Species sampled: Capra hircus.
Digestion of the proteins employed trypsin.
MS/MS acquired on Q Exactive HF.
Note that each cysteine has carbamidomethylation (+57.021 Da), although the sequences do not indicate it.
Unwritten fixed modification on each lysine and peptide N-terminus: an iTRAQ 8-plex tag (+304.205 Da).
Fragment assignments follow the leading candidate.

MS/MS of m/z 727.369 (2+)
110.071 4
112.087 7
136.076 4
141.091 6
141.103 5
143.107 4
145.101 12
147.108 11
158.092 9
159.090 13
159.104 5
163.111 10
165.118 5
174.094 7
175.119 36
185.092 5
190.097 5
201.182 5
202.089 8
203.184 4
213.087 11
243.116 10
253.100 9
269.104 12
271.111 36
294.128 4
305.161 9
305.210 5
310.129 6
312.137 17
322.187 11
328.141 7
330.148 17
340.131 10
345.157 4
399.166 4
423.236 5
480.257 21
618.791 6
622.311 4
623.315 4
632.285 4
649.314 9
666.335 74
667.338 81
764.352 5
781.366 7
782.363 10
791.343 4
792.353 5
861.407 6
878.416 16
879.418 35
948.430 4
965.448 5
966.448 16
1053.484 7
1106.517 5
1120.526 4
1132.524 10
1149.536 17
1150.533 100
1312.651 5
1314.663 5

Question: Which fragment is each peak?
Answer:
y5: 666.335
y1: 175.119
y4: 480.257
y7: 878.416
imm(W): 159.090
y2: 322.187
y5-NH3: 649.314
y2-NH3: 305.161
y1-NH3: 158.092
y6: 781.366
imm(R-NH3): 112.087
y3: 423.236
y8: 965.448
internal-PDW: 399.166
internal-WGT: 345.157
y8-NH3: 948.430

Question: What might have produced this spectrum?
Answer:
  PSSPDWGTFR: 99%

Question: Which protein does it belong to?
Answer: Fibrinogen alpha chain (A0A8C2RG60), residues 420 to 429 (not unique: other genes encoding it, 2).